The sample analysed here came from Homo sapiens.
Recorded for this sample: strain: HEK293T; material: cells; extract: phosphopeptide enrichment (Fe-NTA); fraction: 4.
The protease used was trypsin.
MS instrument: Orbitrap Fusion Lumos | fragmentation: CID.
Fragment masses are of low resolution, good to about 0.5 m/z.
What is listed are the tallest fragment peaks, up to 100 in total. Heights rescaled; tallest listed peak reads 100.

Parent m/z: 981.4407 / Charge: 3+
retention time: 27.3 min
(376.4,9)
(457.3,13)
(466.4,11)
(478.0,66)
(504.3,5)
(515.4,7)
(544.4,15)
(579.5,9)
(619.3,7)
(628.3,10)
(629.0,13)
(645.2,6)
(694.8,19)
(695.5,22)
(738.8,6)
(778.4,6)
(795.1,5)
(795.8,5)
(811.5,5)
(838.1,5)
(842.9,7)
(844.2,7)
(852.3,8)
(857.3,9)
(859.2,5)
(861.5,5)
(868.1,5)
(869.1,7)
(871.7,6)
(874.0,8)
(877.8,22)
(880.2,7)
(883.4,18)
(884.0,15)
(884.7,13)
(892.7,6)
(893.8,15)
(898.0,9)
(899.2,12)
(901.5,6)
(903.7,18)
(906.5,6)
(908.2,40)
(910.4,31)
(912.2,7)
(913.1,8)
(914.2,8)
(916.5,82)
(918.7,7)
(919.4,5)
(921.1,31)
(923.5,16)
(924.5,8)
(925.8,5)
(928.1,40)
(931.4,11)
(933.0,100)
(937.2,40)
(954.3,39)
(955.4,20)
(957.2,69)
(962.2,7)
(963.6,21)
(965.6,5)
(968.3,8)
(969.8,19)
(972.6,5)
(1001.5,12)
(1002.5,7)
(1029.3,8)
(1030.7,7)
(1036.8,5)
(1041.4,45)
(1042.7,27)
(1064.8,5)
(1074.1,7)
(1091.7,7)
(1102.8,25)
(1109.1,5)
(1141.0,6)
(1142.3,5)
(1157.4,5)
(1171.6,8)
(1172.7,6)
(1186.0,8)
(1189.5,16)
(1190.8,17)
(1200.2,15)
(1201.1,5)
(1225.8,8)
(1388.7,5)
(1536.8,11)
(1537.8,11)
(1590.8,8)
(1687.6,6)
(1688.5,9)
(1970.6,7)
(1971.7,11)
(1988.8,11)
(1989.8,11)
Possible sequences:
* (+229.16)-PATTSEGGATSPTS(+79.97)PSYSPPDTSPANR - strong, 85%
* (+229.16)-PATTSEGGATSPT(+79.97)SPSYSPPDTSPANR - very weak, 5%
PTMs: a TMT 6/10/11-plex tag on the N-terminus and phosphorylation on S14
Calculated monoisotopic mass: 2941.3181 Da
Precursor mass error: -6.1 ppm
Matched intensity: 27%
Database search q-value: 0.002
Source protein: Nuclear factor 1 C-type (NFIC, P08651)
Position in protein: 460-486
Taxon: Homo sapiens
Order not fixed by the main ion series: P1-A9, P12-S14, P15-Y17, P20-D21, P24-R27
What each peak is under the best match:
ion	m/z
y4+	457.3
y9++	478.0
y5+	544.4
y6-NH3+	628.3
y6+	645.2
y13++ or b13++	694.8
y8+	857.3
y16++	877.8
y17++	921.1
y9+	954.3
y9+ 13C	955.4
b9+	1001.5
b9+ 13C	1002.5
y10+	1041.4
b11-H2O+	1171.6
b11-H2O+ 13C	1172.7
b11+	1189.5
b22++	1200.2
y13+	1388.7
b18+	1988.8
b18+ 13C	1989.8